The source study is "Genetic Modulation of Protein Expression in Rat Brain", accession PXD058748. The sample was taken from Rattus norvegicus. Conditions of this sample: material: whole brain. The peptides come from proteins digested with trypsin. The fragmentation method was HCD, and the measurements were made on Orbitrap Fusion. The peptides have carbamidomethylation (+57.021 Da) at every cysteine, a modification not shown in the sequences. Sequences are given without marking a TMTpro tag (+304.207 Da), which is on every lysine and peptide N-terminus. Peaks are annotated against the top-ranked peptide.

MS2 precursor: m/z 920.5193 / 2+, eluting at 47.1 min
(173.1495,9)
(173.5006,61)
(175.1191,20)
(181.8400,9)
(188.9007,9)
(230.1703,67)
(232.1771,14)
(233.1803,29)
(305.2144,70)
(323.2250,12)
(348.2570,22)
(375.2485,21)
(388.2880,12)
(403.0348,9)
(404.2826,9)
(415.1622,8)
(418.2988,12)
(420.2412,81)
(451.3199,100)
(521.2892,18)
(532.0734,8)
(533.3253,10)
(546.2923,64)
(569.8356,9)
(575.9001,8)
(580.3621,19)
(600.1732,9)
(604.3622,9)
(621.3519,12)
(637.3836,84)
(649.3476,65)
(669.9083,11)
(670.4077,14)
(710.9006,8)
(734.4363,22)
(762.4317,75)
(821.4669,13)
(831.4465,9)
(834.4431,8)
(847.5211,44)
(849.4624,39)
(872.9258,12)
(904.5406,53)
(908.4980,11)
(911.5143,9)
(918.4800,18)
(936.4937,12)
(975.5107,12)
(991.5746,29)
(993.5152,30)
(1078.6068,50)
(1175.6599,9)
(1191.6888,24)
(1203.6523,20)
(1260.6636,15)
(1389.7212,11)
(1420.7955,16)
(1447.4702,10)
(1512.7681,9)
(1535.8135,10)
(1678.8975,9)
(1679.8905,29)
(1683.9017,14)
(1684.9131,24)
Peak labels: 305.2144 -> tag ion, 420.2412 -> b1, 451.3199 -> y1, 521.2892 -> b2, 580.3621 -> y2, 621.3519 -> a3, 637.3836 -> y3, 649.3476 -> b3, 710.9006 -> y11^2, 734.4363 -> a4, 762.4317 -> b4, 821.4669 -> a5, 831.4465 -> b5-H2O, 847.5211 -> y5, 849.4624 -> b5, 904.5406 -> y6, 908.4980 -> a6, 911.5143 -> precursor-H2O^2, 918.4800 -> b6-H2O, 936.4937 -> b6, 975.5107 -> b7-H2O, 991.5746 -> y7, 993.5152 -> b7, 1078.6068 -> y8, 1175.6599 -> a9, 1191.6888 -> y9, 1203.6523 -> b9, 1260.6636 -> b10, 1389.7212 -> b11, 1420.7955 -> y11
Sequence: DTQLSSGPLGEK, confident, 99%
Precursor error: +0.3 ppm
Matched intensity: 62%
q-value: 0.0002
From protein: Inhibitory synaptic factor 2A (Insyn2a, A0ABK0LF46)
Location: 61-72
Species: Rattus norvegicus
Precursor neutral mass: 1839.024 Da